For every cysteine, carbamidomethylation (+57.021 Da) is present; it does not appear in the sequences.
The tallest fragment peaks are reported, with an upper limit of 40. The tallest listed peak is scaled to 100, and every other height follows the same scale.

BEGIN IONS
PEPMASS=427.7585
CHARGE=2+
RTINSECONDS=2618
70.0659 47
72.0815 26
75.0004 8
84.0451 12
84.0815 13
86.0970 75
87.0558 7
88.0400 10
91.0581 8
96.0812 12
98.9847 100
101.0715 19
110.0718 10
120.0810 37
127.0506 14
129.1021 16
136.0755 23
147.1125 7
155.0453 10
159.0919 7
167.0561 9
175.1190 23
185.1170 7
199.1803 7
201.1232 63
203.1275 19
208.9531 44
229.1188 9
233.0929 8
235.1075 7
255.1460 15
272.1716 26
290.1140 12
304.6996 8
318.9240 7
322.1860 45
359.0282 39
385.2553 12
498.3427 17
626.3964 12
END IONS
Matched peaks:
Imm-P: 70.0659
Imm-Q-NH3: 84.0451
Imm-L/I: 86.0970
a1: 88.0400
Imm-Q: 101.0715
y1: 175.1190
a2: 201.1232
b2: 229.1188
y2-NH3: 255.1460
y2: 272.1716
y3: 385.2553
y4: 498.3427
y5: 626.3964
Candidates, best first:
1) DLQLLPR [confident, 99%]
Molecular formula: C38H67N11O11 | Mass error: +0.3 ppm | Intensity explained: 40% | From protein: Achaete scute target 1 (RRG08_054317, A0AAE1B473) | Residues: 281-287 | Neutral mass: 853.502 Da

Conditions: organism=Elysia crispata. The study characterises the protein composition of mucus secreted by the photosynthetic sea slug Elysia crispata. Mucus was collected from laboratory-reared adults as three pooled samples (seven animals each) to assess sampling reproducibility and annotate mucus protein functions. Experimental condition: material: mucus; time: adult. Protease used: trypsin. Run on Q Exactive, fragmented with HCD.